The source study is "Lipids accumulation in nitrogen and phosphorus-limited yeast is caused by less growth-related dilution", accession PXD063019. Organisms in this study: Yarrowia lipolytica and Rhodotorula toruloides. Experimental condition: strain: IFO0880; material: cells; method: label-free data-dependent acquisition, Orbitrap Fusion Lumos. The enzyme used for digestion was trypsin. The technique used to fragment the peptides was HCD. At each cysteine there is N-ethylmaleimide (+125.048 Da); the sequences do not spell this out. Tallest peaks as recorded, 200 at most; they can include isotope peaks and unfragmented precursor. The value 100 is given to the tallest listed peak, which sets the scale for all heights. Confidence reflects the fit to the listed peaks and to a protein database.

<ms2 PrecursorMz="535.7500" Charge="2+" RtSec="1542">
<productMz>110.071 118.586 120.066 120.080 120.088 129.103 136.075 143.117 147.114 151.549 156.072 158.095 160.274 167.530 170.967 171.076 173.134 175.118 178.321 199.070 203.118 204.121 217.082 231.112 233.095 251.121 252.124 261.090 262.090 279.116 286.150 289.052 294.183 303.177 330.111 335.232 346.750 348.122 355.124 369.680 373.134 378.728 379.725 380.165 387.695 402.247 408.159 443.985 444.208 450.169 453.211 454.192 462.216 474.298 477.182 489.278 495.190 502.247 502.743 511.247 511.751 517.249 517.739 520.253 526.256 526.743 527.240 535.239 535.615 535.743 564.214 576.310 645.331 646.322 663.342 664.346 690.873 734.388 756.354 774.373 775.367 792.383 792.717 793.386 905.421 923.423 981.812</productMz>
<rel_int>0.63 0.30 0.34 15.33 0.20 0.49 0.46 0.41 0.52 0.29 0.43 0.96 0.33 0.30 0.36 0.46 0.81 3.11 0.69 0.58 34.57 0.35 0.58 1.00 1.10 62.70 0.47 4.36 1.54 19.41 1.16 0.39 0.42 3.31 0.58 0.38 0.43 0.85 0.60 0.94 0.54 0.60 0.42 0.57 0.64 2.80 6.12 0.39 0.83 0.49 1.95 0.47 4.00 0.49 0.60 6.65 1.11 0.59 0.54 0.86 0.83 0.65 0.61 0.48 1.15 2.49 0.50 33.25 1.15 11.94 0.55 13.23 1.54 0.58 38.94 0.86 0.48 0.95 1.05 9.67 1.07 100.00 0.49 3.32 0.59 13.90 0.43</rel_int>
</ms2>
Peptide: FMESSSVQR 0.99
Elemental formula: C44H71N13O16S | Calculated monoisotopic mass: 1069.4862 Da | Observed mass: 1069.485 Da | Order not shown by the fragments: none
Fragment assignments:
175.118 y1
303.177 y2
402.247 y3
489.278 y4
576.310 y5
663.342 y6
792.383 y7
923.423 y8
462.216 y8(2+)
279.116 b2
408.159 b3
495.190 b4
286.150 y2-NH3
645.331 y6-H2O
774.373 y7-H2O
905.421 y8-H2O
453.211 y8-H2O(2+)
477.182 b4-H2O
564.214 b5-H2O
251.121 a2
380.165 a3
526.743 p-H2O(2+)
199.070 ES-H2O internal
217.082 ES internal
233.095 ME-CO internal
261.090 ME internal
330.111 MES-H2O internal
348.122 MES internal
120.080 F immonium
252.124 a2 isotope
527.240 p-H2O(2+) isotope
664.346 y6 isotope
793.386 y7 isotope